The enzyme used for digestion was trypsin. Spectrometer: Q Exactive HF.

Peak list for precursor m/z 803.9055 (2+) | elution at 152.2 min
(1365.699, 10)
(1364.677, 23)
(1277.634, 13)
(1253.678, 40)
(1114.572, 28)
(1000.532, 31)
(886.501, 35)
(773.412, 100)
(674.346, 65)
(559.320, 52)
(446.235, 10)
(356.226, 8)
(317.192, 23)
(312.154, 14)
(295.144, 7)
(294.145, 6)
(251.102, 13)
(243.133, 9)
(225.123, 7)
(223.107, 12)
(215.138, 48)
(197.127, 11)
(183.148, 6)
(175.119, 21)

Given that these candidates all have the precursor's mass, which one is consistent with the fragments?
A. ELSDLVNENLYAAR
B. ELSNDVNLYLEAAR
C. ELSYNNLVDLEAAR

Answer: C

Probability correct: 99%
Marked peaks: 773.412 y7; 674.346 y6; 559.320 y5; 215.138 a2; 886.501 y8; 1000.532 y9; 1114.572 y10; 317.192 y3; 1364.677 y12; 175.119 y1; 312.154 b3-H2O; 1277.634 y11; 251.102 internal-SY; 223.107 internal-SY-CO; 446.235 y4; 243.133 b2; 225.123 b2-H2O